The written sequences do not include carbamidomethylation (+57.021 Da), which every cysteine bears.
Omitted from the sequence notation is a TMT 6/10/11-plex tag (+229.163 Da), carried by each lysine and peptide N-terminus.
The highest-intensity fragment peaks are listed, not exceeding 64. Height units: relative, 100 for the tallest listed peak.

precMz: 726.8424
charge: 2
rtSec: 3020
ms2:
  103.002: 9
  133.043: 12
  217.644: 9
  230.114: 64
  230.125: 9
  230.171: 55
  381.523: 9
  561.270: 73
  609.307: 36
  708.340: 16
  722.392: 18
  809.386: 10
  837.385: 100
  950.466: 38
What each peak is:
- y2+ +PN, 230.114
- b3+ +SED, 561.270
- b4+ +F, 708.340
- b5+ +E, 837.385
- b6+ +L, 950.466
- a5+, 809.386
- imm. C(cam), 133.043
- whole tag, 230.171
Possible identities: {"SEDFELICPN": "near certain"}
Elemental formula: C60[13C]4H98N13[15N]O22S
Calculated mass: 1451.6805 Da
Mass error: -7.1 ppm
Share of listed intensity explained: 80%
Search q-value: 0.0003
Protein's organism: Danio rerio
Precursor neutral mass: 1451.670 Da
Specificity: one end was not made by the enzyme
Order not shown by the fragments: S1-D3, I7-C8, P9-N10

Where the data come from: Sample origin: Danio rerio. Recorded for this sample: material: testis; time: 21 days exposure. Digested with trypsin. What were the spectra measured on? Q Exactive.